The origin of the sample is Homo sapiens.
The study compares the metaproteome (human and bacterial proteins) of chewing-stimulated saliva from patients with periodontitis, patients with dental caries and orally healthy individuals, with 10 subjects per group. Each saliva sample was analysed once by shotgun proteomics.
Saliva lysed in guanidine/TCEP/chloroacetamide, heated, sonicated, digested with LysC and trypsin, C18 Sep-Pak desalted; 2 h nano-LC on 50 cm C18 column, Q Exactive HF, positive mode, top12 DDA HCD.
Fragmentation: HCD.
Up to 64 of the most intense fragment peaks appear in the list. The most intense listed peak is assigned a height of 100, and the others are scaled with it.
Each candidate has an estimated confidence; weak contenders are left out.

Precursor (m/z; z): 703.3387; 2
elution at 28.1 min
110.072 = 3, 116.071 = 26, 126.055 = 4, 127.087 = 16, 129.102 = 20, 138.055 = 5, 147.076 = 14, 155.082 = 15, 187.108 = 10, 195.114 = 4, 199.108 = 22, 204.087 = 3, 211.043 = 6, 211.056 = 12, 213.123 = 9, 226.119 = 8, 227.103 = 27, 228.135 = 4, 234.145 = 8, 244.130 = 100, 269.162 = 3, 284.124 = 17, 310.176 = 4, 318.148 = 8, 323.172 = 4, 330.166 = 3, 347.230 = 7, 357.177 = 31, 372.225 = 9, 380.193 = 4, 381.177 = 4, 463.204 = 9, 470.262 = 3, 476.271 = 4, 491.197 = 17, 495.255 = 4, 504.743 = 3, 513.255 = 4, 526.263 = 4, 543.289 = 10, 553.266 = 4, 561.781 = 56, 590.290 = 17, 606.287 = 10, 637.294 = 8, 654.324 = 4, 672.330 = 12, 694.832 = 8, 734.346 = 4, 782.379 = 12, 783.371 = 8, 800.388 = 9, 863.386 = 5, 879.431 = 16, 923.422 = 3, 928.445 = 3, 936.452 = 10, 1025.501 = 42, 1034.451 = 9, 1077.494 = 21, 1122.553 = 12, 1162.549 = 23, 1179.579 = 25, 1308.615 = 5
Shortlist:
1) PQ[+0.9840]GPPQQEGNKPQ | confident
Mods: deamidation on Q2; Elemental formula: C59H92N18O22; Calculated monoisotopic mass: 1404.6634 Da; Matched intensity: 68%; Cleavages seen: 11 of 12; From protein: Basic salivary proline-rich protein 4 (PRB4, P10163); Order not shown by the fragments: G9-N10
Marked peaks:
127.087	int. GP-28
147.076	y1
155.082	int. GP
195.114	int. PP
199.108	a2
226.119	y2-18
227.103	b2
244.130	y2
284.124	b3
323.172	int. PPQ
372.225	y3
380.193	int. GPPQ
381.177	b4
504.743	y9-17^2+
513.255	y9^2+
526.263	y5-17
543.289	y5
553.266	y10-17^2+
561.781	y10^2+
590.290	y11^2+
606.287	b6
637.294	int. PPQQEG
654.324	y6-18
672.330	y6
694.832	precursor-17^2+
734.346	b7
782.379	y7-18
783.371	y7-17
800.388	y7
863.386	b8
928.445	y8
1025.501	y9
1034.451	b10
1122.553	y10
1162.549	b11
1179.579	y11
1308.615	y12